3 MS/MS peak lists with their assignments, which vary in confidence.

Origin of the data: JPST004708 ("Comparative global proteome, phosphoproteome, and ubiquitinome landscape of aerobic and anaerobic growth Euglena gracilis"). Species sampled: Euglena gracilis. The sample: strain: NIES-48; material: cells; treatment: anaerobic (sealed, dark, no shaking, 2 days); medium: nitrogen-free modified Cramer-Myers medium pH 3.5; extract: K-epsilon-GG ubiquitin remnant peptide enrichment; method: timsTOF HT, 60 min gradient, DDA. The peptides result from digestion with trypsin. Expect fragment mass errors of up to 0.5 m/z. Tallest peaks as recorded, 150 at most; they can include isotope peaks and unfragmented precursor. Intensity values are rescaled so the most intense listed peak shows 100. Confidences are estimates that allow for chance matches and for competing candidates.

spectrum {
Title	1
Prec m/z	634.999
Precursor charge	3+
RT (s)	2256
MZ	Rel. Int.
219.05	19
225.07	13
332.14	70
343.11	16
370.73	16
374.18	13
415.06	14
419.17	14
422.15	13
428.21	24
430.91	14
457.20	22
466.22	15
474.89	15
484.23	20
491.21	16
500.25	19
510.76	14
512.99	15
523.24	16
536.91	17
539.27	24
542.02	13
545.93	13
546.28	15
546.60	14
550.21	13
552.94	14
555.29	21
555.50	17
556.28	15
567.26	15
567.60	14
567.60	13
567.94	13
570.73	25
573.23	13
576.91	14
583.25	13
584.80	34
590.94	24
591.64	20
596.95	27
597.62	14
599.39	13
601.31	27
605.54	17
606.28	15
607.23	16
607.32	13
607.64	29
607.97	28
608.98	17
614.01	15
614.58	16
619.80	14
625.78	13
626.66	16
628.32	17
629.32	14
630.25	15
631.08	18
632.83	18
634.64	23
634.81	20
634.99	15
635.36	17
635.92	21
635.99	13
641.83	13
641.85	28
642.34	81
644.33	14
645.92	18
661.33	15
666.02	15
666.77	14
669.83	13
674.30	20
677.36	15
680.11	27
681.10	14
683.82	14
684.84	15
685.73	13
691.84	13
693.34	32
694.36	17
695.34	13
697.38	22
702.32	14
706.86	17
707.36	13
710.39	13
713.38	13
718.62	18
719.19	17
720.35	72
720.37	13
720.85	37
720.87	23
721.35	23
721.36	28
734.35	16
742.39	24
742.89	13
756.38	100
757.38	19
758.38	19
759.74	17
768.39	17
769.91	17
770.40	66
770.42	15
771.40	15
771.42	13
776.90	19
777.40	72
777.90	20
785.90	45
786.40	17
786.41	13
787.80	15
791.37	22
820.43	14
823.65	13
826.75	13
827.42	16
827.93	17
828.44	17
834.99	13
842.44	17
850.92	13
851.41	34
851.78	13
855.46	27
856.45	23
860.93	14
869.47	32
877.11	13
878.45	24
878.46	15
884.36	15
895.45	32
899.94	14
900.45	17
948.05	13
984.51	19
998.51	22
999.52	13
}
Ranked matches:
1. LAM(+15.99)SAMLGLEVQSHITGK at M+1: 0.99
Chemical formula: C81H140N22O26S2 | Bonds covered: 10 of 17 | Stretches of unproven order: A2-M3, A5-L7, H14-K18
Identified fragments: b3 (332.14), b4 (419.17), y5 (555.29), y11^2 (584.80), y6 (642.34), b7 (734.35), y7 (770.40), y15^2 (785.90), b8 (791.37), y8 (869.47), y17^2 (895.45), y9 (998.51), y9 M+1 (999.52)

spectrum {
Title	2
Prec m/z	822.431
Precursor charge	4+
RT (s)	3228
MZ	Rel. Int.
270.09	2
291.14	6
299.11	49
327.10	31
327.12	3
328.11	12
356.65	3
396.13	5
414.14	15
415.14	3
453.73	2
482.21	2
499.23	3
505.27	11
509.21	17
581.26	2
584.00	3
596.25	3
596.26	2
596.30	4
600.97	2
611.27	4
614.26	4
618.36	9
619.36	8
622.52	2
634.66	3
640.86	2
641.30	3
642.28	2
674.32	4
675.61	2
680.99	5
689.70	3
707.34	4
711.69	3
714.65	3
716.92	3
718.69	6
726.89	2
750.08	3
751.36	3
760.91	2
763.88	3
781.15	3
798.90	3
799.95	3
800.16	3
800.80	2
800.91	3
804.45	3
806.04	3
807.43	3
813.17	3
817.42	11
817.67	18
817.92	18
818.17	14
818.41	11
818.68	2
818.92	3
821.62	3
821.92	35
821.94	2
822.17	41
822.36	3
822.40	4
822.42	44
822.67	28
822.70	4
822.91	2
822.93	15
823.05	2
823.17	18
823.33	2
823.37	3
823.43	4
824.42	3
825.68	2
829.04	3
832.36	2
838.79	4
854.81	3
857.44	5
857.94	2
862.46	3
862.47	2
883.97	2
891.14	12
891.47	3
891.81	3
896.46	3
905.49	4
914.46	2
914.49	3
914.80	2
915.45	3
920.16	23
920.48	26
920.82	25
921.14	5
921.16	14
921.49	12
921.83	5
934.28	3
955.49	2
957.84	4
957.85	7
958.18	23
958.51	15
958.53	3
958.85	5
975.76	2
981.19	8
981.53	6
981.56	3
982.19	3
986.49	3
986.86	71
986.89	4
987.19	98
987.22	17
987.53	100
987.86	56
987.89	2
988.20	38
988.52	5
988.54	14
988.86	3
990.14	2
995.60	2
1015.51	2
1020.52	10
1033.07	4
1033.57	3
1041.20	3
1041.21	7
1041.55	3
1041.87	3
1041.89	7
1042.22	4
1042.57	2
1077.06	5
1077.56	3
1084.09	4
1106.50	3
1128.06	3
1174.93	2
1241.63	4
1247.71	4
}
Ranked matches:
1. YYSISSAPIHTPGEVHSLVLIDTWITLSGK at M+2: 0.99
Chemical formula: C152H234N36O45 | Bonds covered: 9 of 29 | Stretches of unproven order: S6-I21, D22-T23, T26-L27, S28-K30
Identified fragments: y3 (291.14), a2 (299.11), b2 (327.10), b3 (414.14), b3 M+1 (415.14), y5 (505.27), b4-H2O (509.21), b5 (614.26), y6 (618.36), y7 (804.45), p-H2O^4 (817.67), y26^3 (920.48), y27^3 (958.18), y28^3 (987.19), y9 (1020.52)

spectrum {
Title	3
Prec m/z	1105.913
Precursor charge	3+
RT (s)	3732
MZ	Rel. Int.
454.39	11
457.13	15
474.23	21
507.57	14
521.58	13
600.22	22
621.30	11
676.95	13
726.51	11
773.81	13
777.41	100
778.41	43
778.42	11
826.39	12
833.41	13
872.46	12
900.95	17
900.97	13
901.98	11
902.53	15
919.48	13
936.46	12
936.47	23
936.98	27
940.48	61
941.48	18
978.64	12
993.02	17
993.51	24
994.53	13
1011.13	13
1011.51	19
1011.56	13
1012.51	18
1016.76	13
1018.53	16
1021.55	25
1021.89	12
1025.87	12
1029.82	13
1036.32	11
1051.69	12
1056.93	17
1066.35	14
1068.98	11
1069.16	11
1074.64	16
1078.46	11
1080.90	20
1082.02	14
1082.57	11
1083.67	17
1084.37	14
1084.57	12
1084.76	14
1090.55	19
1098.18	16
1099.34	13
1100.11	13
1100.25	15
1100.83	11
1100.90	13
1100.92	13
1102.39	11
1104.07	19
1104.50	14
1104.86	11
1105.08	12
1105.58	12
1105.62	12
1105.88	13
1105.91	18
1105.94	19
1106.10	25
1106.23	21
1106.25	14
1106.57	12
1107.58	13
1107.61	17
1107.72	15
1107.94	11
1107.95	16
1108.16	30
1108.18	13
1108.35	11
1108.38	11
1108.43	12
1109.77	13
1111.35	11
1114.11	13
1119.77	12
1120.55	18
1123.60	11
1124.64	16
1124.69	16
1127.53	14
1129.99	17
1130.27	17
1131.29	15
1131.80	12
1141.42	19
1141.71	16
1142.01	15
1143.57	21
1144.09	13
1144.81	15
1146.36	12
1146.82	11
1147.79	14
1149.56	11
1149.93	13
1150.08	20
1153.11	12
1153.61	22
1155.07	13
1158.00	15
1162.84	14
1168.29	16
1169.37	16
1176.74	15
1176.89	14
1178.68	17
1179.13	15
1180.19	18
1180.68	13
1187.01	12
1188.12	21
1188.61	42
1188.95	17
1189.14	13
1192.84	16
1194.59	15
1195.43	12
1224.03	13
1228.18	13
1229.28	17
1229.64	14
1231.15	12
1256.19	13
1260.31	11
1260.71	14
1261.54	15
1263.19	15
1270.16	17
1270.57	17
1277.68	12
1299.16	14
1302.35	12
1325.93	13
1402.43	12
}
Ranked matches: no reliable match